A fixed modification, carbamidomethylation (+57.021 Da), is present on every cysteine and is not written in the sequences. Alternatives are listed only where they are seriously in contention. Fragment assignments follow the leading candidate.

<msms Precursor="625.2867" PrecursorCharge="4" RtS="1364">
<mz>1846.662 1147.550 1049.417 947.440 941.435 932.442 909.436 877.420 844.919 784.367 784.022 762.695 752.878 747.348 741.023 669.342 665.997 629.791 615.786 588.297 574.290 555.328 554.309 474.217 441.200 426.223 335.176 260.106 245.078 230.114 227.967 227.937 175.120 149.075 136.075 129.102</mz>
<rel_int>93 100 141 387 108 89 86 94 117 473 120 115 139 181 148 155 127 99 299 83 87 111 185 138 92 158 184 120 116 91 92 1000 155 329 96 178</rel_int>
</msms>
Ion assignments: y1 at 175.120, y3 at 426.223, y4 at 554.309, y5 at 669.342, y5(2+) at 335.176, y6 at 784.367, y7 at 947.440, y7(2+) at 474.217, y9 at 1147.550, y9(2+) at 574.290, y12(2+) at 752.878, y15(2+) at 941.435, b2 at 260.106, y10-NH3(2+) at 629.791, y15-CH4SO(2+) at 909.436, y15-H2O(2+) at 932.442, int TQ at 230.114, int ED at 245.078, immonium Y at 136.075
Putative peptide: MQEDIEM(ox)TKTQSIYDDKNHR
Match confidence: 0.95
PTMs: oxidation on M7
Chemical formula: C102H164N30O39S2
Matched intensity: 47%
Cleavages seen: 10 of 19
Order not shown by the fragments: M1-Q2, E3-I5, E6-T8, K9-Q11, S12-I13, N18-H19

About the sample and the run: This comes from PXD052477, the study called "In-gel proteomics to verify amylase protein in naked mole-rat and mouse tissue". Species listed for the study: Mus musculus and Heterocephalus glaber. The sample: extract: in-gel tryptic digest. The sample was digested using trypsin. For these measurements the instrument was Orbitrap Exploris 480 and fragmentation was done by HCD.